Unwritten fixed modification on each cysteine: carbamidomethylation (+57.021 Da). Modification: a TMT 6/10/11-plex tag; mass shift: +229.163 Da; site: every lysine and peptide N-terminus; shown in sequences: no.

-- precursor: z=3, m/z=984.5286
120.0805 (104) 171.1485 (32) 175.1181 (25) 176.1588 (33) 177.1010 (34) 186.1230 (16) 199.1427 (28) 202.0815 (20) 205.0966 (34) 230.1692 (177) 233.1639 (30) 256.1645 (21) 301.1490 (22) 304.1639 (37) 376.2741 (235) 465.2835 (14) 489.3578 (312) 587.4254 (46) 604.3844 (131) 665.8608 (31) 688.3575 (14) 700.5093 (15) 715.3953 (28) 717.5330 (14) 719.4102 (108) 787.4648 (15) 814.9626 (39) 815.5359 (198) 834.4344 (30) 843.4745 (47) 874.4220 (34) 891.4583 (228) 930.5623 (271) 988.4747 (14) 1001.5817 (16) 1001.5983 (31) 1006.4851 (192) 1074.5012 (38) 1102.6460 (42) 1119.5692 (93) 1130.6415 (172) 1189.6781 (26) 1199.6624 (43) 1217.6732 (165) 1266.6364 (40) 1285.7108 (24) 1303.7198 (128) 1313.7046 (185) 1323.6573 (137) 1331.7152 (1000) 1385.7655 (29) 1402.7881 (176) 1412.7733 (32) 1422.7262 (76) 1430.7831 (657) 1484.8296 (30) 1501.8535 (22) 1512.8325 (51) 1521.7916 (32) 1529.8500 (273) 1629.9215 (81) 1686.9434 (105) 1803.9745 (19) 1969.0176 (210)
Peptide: KLDDAESNVVVGFLDGDDDLK
P(correct): 0.99
Mods: only the fixed ones
Elemental formula: C121[13C]12H214N27[15N]3O44
Bond coverage: 20 of 20
Organism: Nematostella vectensis
Peak assignments:
- F immonium, 120.0805
- internal VV-28, 171.1485
- internal GF-28, 177.1010
- internal VV, 199.1427
- internal SN, 202.0815
- internal GF, 205.0966
- whole tag, 230.1692
- internal VVG, 256.1645
- internal SNV, 301.1490
- internal VGF, 304.1639
- y(1), 376.2741
- y(2), 489.3578
- b(1), 587.4254
- y(3), 604.3844
- b(2), 700.5093
- y(4), 719.4102
- b(11)^2+, 814.9626
- b(3), 815.5359
- y(5), 834.4344
- b(12)^2+, 843.4745
- y(6), 891.4583
- b(4), 930.5623
- y(7)-18, 988.4747
- b(5), 1001.5983
- y(7), 1006.4851
- a(6), 1102.6460
- y(8), 1119.5692
- b(6), 1130.6415
- a(7), 1189.6781
- b(7)-18, 1199.6624
- b(7), 1217.6732
- y(9), 1266.6364
- a(8), 1303.7198
- b(8)-18, 1313.7046
- y(10), 1323.6573
- b(8), 1331.7152
- a(9), 1402.7881
- b(9)-18, 1412.7733
- y(11), 1422.7262
- b(9), 1430.7831
- a(10), 1501.8535
- b(10)-17, 1512.8325
- y(12), 1521.7916
- b(10), 1529.8500

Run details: Sample species: Nematostella vectensis. Sample details: material: decellularized mesoglea (extracellular matrix). The proteins were cleaved with trypsin. The data come from Q Exactive.